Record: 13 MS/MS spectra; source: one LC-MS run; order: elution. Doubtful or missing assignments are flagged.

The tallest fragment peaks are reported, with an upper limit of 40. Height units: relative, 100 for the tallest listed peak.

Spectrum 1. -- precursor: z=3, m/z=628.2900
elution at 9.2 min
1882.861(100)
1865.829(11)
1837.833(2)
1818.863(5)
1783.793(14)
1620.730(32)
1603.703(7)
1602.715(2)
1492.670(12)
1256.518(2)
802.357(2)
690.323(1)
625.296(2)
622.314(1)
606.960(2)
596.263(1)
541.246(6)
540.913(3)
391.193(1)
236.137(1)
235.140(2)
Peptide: VYQNEM[+15.9949]ANNEKELER, probable
Interpreted peaks: y13^3 = 540.913, p-64^3 = 606.960, y10^2 = 625.296, y13-17^2 = 802.357, y12 = 1492.670, y13-18 = 1602.715, y13-17 = 1603.703, y13 = 1620.730, y14 = 1783.793, p = 1882.861

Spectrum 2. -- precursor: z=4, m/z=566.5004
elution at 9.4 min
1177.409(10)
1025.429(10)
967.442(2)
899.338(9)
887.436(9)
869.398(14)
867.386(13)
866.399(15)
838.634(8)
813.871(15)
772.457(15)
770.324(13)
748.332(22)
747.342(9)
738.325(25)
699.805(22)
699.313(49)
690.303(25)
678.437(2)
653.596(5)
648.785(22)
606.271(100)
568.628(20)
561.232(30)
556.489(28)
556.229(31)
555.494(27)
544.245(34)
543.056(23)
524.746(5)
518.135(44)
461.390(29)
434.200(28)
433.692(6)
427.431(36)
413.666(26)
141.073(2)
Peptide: DKEEDKTTYGETPYGGDTEK, uncertain
Interpreted peaks: y8^2 = 433.692, y6 = 606.271, b11^2 = 648.785, b12-18^2 = 690.303, b12^2 = 699.313, y8 = 866.399, y9 = 967.442

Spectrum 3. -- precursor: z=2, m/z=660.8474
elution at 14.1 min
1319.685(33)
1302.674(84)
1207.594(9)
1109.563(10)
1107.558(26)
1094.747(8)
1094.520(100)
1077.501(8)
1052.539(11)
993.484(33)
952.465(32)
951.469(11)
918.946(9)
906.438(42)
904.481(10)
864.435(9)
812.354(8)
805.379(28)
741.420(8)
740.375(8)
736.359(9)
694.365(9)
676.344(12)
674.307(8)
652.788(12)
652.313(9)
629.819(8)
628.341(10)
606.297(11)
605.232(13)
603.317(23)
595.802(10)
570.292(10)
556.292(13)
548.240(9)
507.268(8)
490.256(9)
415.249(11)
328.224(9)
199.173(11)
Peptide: IDSTYLQNAPAK, probable
Interpreted peaks: y6 = 628.341, y7 = 741.420, y8 = 904.481, y11 = 1207.594

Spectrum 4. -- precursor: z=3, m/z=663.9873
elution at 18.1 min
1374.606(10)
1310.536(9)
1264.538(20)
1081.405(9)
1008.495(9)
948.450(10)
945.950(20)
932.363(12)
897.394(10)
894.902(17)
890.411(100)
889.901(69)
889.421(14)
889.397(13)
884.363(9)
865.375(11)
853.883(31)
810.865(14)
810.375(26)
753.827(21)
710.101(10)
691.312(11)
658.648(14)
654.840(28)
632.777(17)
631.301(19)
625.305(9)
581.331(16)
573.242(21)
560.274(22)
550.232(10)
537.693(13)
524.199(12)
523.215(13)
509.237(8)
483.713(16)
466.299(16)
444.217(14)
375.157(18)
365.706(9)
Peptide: VLASLNQDSDEERAEWK, probable
Interpreted peaks: y3-18 = 444.217, b5-18 = 466.299, b6-17 = 581.331, y10^2 = 632.777, y12^2 = 753.827, y13^2 = 810.375, y14^2 = 853.883, y15^2 = 889.397, y16^2 = 945.950, y10 = 1264.538, y11-18 = 1374.606

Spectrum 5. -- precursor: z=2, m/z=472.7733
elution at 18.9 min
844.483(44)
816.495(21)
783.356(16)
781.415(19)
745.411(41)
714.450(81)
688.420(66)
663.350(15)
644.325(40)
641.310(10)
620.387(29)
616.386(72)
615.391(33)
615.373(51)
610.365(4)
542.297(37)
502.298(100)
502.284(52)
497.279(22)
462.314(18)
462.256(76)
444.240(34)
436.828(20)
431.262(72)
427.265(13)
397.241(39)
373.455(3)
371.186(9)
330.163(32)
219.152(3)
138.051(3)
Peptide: ETVLALGGGK, probable
Interpreted peaks: b3 = 330.163, y5 = 431.262, y6 = 502.298, y7 = 615.391, y8 = 714.450

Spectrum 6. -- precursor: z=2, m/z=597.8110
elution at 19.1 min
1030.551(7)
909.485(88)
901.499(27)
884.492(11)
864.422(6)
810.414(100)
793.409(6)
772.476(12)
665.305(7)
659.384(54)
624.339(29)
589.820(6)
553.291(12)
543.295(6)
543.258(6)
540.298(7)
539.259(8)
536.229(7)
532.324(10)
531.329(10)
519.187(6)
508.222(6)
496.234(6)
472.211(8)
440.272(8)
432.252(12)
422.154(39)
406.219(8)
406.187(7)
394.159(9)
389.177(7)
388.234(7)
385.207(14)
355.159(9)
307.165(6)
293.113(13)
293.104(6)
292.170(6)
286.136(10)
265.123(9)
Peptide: DGIVWADYKK, secure
Interpreted peaks: b3 = 286.136, b4 = 385.207, y9^2 = 540.298, y4 = 553.291, y5 = 624.339, y6 = 810.414, y7 = 909.485

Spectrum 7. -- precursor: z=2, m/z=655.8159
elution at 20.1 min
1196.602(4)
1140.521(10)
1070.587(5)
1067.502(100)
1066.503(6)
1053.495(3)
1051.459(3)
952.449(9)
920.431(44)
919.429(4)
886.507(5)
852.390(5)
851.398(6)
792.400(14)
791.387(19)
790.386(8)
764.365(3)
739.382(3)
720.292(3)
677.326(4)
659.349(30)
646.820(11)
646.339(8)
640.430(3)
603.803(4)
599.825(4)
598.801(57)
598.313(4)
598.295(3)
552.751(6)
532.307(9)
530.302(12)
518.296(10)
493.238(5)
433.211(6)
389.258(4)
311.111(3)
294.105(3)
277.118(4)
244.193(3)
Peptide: GISTTSSYFYGK, probable
Interpreted peaks: p-18^2 = 646.820, y5 = 677.326, y6 = 764.365, y7 = 851.398, y8 = 952.449, y9 = 1053.495, y10 = 1140.521
Probably co-isolated: IKFEMEQNLR, charge 2, m/z 654.34; its peaks: b3 = 389.258, b4 = 518.296, y5 = 659.349, y6 = 790.386, y7 = 919.429, y8 = 1066.503

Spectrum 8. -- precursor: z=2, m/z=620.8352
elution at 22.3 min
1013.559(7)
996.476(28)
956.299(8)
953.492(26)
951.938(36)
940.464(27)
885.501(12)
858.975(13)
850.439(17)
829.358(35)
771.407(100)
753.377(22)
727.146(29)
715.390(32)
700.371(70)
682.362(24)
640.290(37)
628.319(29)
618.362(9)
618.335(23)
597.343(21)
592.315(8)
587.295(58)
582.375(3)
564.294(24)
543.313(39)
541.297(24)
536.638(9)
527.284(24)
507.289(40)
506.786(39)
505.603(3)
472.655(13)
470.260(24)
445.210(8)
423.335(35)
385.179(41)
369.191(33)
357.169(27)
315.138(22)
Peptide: DIQLAISNPNR, probable
Interpreted peaks: y3-17 = 369.191, b4 = 470.260, y9^2 = 506.786, y9^2 M+1 = 507.289, b5 = 541.297, y5 = 587.295, y6-18 = 682.362, y6 = 700.371, y7 = 771.407

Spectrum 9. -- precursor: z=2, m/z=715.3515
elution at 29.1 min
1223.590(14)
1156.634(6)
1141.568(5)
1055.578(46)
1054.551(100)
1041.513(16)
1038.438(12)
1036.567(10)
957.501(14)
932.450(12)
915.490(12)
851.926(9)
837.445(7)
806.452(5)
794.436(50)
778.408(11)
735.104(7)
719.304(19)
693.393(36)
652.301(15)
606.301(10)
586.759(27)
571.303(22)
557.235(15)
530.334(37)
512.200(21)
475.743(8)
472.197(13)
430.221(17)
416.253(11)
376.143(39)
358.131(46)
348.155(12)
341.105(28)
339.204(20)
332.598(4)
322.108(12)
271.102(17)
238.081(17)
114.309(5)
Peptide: SGGSSPYTYLELR, secure
Interpreted peaks: b4-18 = 271.102, internal-SPY = 348.155, b5-18 = 358.131, b5 = 376.143, y4 = 530.334, y9^2 = 571.303, y10-17^2 = 606.301, y5 = 693.393, b8-18 = 719.304, y6 = 794.436, y7 = 957.501, y8 = 1054.551, y9 = 1141.568

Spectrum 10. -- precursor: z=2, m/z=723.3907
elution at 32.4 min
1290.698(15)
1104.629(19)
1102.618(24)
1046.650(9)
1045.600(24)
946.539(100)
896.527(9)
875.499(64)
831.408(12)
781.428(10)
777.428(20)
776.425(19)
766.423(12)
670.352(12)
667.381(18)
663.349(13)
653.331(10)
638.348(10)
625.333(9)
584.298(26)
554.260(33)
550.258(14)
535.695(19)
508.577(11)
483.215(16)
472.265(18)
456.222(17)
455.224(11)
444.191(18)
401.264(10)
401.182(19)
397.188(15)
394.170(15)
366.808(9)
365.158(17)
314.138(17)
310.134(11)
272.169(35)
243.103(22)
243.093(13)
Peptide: AGNTGVAVLLYDPR, secure
Interpreted peaks: y2 = 272.169, b5 = 401.182, b6-17 = 483.215, y4 = 550.258, b7-17 = 554.260, b8-17 = 653.331, y5 = 663.349, b8 = 670.352, b9-17 = 766.423, y6 = 776.425, y7 = 875.499, b10 = 896.527, y8 = 946.539, y9 = 1045.600, y10 = 1102.618

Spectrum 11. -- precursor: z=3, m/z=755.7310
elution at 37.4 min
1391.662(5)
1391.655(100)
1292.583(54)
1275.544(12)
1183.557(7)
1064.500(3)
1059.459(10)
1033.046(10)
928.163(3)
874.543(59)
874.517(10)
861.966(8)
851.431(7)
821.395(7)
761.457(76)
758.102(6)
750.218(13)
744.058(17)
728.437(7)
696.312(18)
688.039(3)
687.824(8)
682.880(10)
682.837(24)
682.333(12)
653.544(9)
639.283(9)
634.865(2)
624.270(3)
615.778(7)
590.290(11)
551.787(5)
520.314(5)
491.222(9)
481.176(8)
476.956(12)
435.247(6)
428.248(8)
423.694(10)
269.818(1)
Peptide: TVQVDRSDYNNVIGALPYLK, probable
Interpreted peaks: b4 = 428.248, internal-YNNV = 491.222, y4 = 520.314, y12^2 = 682.880, b12-17^2 = 687.824, y7 = 761.457, y15^2 = 861.966, y8 = 874.543, y18^2 = 1033.046, b9 = 1064.500, b11-17 = 1275.544, b11 = 1292.583, b12 = 1391.655

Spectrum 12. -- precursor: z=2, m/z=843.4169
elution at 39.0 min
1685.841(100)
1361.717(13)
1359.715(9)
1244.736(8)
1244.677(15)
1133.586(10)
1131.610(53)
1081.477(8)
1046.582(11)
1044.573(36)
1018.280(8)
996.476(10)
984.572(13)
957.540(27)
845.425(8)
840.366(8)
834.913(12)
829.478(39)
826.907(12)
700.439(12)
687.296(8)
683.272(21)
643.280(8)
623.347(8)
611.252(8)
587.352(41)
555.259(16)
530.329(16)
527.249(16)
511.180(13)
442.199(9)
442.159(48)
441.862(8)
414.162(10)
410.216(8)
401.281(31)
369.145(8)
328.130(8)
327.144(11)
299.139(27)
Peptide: YYDLSSQELGELIR, secure
Interpreted peaks: a2 = 299.139, y3 = 401.281, a3 = 414.162, b3 = 442.159, y4 = 530.329, y5 = 587.352, y6 = 700.439, y7 = 829.478, p-17^2 = 834.913, y8 = 957.540, y9 = 1044.573, b9-18 = 1081.477, y10 = 1131.610, y11 = 1244.677, y12 = 1359.715, p = 1685.841

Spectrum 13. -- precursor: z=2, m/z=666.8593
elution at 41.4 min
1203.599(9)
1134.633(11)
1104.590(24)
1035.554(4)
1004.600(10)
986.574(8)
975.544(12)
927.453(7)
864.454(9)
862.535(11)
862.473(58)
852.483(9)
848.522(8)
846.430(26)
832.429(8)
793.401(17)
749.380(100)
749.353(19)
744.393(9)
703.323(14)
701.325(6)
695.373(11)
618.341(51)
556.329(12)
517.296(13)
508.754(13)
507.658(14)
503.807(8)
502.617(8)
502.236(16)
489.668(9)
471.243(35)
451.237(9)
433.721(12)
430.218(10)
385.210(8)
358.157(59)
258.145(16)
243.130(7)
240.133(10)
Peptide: DIELIMTELQK, secure
Interpreted peaks: internal-IE = 243.130, y2-17 = 258.145, b3 = 358.157, b4 = 471.243, y4 = 517.296, y5 = 618.341, y6 = 749.380, y7 = 862.473, b8-18 = 927.453, y8 = 975.544, y9 = 1104.590

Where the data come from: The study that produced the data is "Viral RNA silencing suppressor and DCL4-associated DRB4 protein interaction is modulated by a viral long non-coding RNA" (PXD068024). The sample analysed here came from Nicotiana benthamiana. Sample conditions: material: leaf; treatment: TurboID-EYFP-p14 (bait); extract: streptavidin enrichment of biotinylated proteins; dose: 200 µM biotin; time: 40 h post-infiltration plus 6 h biotin; method: timsTOF Pro 2, DDA. Digested with trypsin.